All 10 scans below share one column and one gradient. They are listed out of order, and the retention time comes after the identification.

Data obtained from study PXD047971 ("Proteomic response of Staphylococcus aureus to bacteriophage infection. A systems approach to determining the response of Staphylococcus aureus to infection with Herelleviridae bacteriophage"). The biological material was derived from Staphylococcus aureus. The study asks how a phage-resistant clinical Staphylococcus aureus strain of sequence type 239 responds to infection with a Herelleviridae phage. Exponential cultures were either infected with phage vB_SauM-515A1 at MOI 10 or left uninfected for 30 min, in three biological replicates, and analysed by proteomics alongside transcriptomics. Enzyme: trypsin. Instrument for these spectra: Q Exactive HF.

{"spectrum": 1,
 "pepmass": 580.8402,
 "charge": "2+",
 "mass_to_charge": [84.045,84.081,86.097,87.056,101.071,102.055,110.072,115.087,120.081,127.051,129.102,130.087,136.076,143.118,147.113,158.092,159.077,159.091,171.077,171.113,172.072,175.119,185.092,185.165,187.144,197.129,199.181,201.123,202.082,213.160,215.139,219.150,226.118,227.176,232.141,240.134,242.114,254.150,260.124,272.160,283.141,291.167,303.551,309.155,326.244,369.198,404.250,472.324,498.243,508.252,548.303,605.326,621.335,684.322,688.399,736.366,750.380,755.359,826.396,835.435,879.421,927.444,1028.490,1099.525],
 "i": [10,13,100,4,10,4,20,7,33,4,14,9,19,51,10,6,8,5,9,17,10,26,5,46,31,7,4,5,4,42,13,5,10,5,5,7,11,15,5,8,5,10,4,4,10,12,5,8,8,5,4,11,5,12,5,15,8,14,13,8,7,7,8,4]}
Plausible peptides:
  VLLVMGGSLGSK: 99%
Ion assignments:
147.113  y1
291.167  y3
404.250  y4
548.303  y6
605.326  y7
736.366  y8
835.435  y9
213.160  b2
326.244  b3
129.102  y1-H2O
130.087  y1-NH3
185.165  a2
202.082  int. GGS
84.081  imm K-NH3
86.097  imm L/I
Probable co-eluting peptide: GITITSAATTAAWEGHR, 3+, precursor 581.63. Ions: b2 171.113, y1 175.119, b3 272.160, y3 369.198, y4 498.243, y5 684.322, y6 755.359, y7 826.396, y8 927.444, y9 1028.490, y10 1099.525
tR = 78.8 min

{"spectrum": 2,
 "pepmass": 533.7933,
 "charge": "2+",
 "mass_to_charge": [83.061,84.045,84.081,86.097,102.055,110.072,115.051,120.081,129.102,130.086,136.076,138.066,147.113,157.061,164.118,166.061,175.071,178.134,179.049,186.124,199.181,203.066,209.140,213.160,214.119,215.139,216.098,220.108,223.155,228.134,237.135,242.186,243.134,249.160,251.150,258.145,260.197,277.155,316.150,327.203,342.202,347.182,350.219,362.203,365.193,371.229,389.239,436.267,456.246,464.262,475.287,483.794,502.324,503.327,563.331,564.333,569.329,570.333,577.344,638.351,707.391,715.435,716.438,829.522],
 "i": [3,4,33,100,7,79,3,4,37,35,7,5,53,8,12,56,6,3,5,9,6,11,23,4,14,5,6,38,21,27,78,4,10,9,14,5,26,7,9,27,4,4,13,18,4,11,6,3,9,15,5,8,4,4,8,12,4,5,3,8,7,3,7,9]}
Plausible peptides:
  SDLIYISQK: 99%
Ion assignments:
147.113  y1
362.203  y3
475.287  y4
638.351  y5
203.066  b2
316.150  b3
129.102  y1-H2O
130.086  y1-NH3
258.145  y2-NH3
175.071  a2
342.202  int. DLI
503.327  int. LIYI
84.045  imm Q-NH3
84.081  imm K-NH3
86.097  imm L/I
136.076  imm Y
Probable co-eluting peptide: VHINVIEIK, 2+, precursor 532.83. Ions: b2 237.135, y2 260.197, b3 350.219, y3 389.239, b4 464.262, y4 502.324, b5 563.331, y6 715.435
tR = 63.7 min

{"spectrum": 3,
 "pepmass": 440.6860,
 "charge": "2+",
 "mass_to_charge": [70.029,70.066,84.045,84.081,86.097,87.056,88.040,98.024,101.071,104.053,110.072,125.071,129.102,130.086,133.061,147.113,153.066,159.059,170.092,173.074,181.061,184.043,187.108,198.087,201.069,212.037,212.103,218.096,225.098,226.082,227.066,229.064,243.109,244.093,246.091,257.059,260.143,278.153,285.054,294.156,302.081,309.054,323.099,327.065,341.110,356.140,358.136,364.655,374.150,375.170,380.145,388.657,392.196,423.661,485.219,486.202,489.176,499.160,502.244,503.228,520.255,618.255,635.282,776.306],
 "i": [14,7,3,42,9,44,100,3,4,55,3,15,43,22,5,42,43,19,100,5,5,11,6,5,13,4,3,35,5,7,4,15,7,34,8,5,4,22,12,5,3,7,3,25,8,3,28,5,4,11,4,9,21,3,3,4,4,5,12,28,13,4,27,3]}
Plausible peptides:
  NMDQNMK: 99%
Ion assignments:
147.113  y1
278.153  y2
392.196  y3
520.255  y4
635.282  y5
246.091  b2
489.176  b4
129.102  y1-H2O
130.086  y1-NH3
260.143  y2-H2O
375.170  y3-NH3
502.244  y4-H2O
503.228  y4-NH3
618.255  y5-NH3
229.064  b2-NH3
87.056  a1
218.096  a2
358.136  int. DQN
374.150  int. QNM
84.045  imm Q-NH3
84.081  imm K-NH3
88.040  imm D
101.071  imm Q
104.053  imm M
tR = 32.0 min

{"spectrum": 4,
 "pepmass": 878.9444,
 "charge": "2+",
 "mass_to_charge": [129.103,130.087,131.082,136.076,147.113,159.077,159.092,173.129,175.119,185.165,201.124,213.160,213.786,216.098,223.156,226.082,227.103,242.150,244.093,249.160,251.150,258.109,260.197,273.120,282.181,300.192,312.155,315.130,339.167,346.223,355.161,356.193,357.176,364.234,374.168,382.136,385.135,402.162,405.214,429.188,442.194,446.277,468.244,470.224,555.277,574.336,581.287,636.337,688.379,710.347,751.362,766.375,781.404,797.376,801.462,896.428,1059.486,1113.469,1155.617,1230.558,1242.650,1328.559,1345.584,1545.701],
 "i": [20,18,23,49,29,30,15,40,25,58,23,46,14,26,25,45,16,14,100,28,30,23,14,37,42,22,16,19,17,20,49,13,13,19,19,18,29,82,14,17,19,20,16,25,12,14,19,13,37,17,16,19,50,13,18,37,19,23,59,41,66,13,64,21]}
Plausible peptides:
  SANEISPEQINQWIK: 99%
Ion assignments:
147.113  y1
260.197  y2
446.277  y3
574.336  y4
688.379  y5
801.462  y6
1155.617  y9
1242.650  y10
159.077  b2
273.120  b3
402.162  b4
129.103  y1-H2O
130.087  y1-NH3
385.135  b4-NH3
131.082  a2
374.168  a4
315.130  int. ANE
339.167  int. NEI-H2O
355.161  int. PEQ
356.193  int. QIN
357.176  int. NEI
429.188  int. NQW
442.194  int. SPEQ
468.244  int. PEQI
710.347  int. PEQINQ
159.092  imm W
tR = 86.9 min

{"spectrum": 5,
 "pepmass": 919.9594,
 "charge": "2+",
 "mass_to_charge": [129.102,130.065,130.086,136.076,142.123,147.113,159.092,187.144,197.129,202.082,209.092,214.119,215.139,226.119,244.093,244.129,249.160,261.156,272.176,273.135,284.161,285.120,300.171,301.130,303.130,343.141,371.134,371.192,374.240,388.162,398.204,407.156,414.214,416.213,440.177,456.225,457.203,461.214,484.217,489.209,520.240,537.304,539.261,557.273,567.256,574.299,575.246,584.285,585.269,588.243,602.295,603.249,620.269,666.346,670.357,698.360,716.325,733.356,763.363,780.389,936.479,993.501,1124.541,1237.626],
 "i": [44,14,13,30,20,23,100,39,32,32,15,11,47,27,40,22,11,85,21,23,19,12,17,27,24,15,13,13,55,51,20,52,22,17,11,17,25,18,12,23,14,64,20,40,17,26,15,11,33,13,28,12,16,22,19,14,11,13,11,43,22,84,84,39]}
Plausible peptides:
  LTSNWLMGGVNEYLNK: 99%
Ion assignments:
147.113  y1
261.156  y2
374.240  y3
537.304  y4
666.346  y5
780.389  y6
936.479  y8
993.501  y9
1124.541  y10
1237.626  y11
215.139  b2
416.213  b4
602.295  b5
129.102  y1-H2O
130.086  y1-NH3
244.129  y2-NH3
763.363  y6-NH3
197.129  b2-H2O
284.161  b3-H2O
398.204  b4-H2O
584.285  b5-H2O
585.269  b5-NH3
187.144  a2
574.299  a5
202.082  int. SN
214.119  int. VN
244.093  int. NE
272.176  int. WL-CO
273.135  int. NW-CO
285.120  int. TSN-H2O
300.171  int. WL
301.130  int. NW
303.130  int. TSN
388.162  int. SNW
407.156  int. NEY
414.214  int. NWL
489.209  int. TSNW
520.240  int. NEYL
136.076  imm Y
159.092  imm W
tR = 98.5 min

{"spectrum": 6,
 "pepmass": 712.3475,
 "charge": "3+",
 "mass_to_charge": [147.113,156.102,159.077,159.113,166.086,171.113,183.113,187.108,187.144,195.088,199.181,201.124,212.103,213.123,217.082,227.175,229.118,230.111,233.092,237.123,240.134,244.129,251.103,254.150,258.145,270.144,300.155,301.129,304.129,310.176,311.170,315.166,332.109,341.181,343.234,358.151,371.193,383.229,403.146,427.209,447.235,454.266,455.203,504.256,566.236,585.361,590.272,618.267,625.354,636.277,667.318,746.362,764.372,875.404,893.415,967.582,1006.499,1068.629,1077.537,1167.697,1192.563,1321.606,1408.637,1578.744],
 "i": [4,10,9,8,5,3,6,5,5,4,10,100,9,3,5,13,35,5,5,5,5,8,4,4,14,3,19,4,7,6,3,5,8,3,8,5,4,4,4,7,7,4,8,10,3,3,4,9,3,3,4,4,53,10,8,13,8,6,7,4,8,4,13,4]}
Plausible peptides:
  DIAASVGISEDALEPYGHYK: 99%
Ion assignments:
147.113  y1
310.176  y2
447.235  y3
504.256  y4
667.318  y5
764.372  y6
893.415  y7
1006.499  y8
1077.537  y9
1192.563  y10
1321.606  y11
1408.637  y12
1578.744  y14
229.118  b2
300.155  b3
371.193  b4
875.404  y7-H2O
201.124  a2
159.113  int. SV-CO
171.113  int. GI
187.108  int. SV
195.088  int. GH
212.103  int. AAS-H2O
217.082  int. SE
230.111  int. AAS
244.129  int. SVG
301.129  int. HY
315.166  int. ASVG
332.109  int. SED
358.151  int. YGH
403.146  int. SEDA
455.203  int. PYGH
618.267  int. PYGHY
Probable co-eluting peptide: TGVVTPTAILEPVK, 2+, precursor 712.92. Ions: b2 159.077, b3 258.145, y3 343.234, y5 585.361, y9 967.582, y10 1068.629, y11 1167.697
tR = 83.9 min

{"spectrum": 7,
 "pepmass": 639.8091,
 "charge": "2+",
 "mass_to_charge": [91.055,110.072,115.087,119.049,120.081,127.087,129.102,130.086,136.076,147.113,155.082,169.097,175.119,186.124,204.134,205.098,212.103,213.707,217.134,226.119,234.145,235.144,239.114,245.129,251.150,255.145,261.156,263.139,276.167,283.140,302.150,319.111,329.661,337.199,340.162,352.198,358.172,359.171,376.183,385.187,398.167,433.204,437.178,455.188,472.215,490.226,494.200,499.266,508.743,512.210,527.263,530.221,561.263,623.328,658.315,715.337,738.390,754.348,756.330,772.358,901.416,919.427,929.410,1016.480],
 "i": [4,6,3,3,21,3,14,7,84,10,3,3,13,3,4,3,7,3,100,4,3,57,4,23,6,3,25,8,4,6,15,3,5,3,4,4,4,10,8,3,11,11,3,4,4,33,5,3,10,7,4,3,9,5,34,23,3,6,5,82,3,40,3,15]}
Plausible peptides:
  YVPFGGPAGGDGGK: 99%
Ion assignments:
147.113  y1
204.134  y2
261.156  y3
376.183  y4
433.204  y5
490.226  y6
561.263  y7
658.315  y8
329.661  y8++
715.337  y9
358.172  y9++
772.358  y10
919.427  y11
1016.480  y12
508.743  y12++
263.139  b2
129.102  y1-H2O
130.086  y1-NH3
186.124  y2-H2O
472.215  y6-H2O
754.348  y10-H2O
901.416  y11-H2O
245.129  b2-H2O
235.144  a2
127.087  int. GP-CO
155.082  int. GP
169.097  int. PA
205.098  int. FG
212.103  int. GGP
226.119  int. GPA
283.140  int. GGPA
302.150  int. PFG
359.171  int. PFGG
398.167  int. PAGGD
455.188  int. PAGGDG
527.263  int. PFGGPA
120.081  imm F
136.076  imm Y
tR = 59.3 min

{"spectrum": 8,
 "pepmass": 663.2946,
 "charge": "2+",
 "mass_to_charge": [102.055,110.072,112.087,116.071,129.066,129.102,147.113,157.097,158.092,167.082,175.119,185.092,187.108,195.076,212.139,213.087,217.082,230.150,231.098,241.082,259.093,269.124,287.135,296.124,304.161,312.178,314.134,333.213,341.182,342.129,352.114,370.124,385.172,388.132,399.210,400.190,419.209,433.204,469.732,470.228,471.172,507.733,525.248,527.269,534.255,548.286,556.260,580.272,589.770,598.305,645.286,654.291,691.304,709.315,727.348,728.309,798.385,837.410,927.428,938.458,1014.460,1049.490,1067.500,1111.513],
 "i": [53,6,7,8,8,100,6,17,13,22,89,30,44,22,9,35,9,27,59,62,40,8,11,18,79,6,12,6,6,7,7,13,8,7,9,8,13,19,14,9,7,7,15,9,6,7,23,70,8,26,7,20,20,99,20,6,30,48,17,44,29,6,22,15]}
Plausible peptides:
  EEETKEFEER: 99%
Ion assignments:
175.119  y1
304.161  y2
433.204  y3
580.272  y4
709.315  y5
837.410  y6
419.209  y6++
938.458  y7
469.732  y7++
1067.500  y8
534.255  y8++
259.093  b2
388.132  b3
158.092  y1-NH3
287.135  y2-NH3
691.304  y5-H2O
1049.490  y8-H2O
525.248  y8-H2O++
589.770  y9-H2O++
241.082  b2-H2O
370.124  b3-H2O
471.172  b4-H2O
728.309  b6-H2O
102.055  a1
231.098  a2
654.291  precursor-H2O++
212.139  int. TK-H2O
230.150  int. TK
112.087  imm R-NH3
Probable co-eluting peptide: DVPSEAEAQSHR, 2+, precursor 663.31. Ions: y2 312.178, y3 399.210, y4 527.269, y5 598.305, y6 727.348, y7 798.385, y8 927.428, y9 1014.460, y10 1111.513
tR = 38.5 min

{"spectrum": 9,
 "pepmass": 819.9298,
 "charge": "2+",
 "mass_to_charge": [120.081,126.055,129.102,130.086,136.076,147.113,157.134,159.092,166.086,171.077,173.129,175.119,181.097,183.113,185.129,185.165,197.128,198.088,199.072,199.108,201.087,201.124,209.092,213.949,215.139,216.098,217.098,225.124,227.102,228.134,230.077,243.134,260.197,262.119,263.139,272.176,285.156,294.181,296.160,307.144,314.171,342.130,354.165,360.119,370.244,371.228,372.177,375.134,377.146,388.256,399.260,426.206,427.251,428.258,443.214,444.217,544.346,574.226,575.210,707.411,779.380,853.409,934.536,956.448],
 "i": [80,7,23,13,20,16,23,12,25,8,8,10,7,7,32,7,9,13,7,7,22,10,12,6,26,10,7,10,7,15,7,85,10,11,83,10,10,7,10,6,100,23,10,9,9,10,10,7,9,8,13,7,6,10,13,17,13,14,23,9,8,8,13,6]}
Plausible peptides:
  QSFNDILNYGVQIK: 99%
Ion assignments:
147.113  y1
260.197  y2
388.256  y3
544.346  y5
707.411  y6
934.536  y8
216.098  b2
129.102  y1-H2O
130.086  y1-NH3
370.244  y3-H2O
371.228  y3-NH3
198.088  b2-H2O
199.072  b2-NH3
574.226  b5-H2O
575.210  b5-NH3
285.156  int. GVQ
377.146  int. FND
120.081  imm F
136.076  imm Y
tR = 91.4 min

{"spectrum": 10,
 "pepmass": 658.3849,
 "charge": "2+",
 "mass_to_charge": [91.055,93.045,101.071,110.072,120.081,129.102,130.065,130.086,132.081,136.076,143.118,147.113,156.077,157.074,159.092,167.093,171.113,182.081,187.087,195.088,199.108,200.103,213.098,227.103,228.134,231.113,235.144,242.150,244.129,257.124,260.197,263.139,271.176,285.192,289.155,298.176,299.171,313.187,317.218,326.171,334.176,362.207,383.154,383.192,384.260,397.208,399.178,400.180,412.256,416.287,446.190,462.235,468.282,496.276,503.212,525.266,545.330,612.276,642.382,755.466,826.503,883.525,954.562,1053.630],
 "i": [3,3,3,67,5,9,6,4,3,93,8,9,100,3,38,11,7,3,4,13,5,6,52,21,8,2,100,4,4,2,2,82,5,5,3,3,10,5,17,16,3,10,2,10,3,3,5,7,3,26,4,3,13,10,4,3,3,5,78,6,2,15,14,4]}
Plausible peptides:
  VYVAGAIPEVGLK: 99%
Ion assignments:
147.113  y1
260.197  y2
317.218  y3
416.287  y4
545.330  y5
642.382  y6
755.466  y7
826.503  y8
883.525  y9
954.562  y10
1053.630  y11
263.139  b2
362.207  b3
129.102  y1-H2O
130.086  y1-NH3
235.144  a2
143.118  int. VA-CO
171.113  int. VA
199.108  int. PE-CO
200.103  int. AGA
227.103  int. PE
228.134  int. VAG
242.150  int. GAI
299.171  int. VAGA
313.187  int. AGAI
326.171  int. PEV
334.176  int. YVA
383.192  int. PEVG
496.276  int. PEVGL
136.076  imm Y
tR = 80.2 min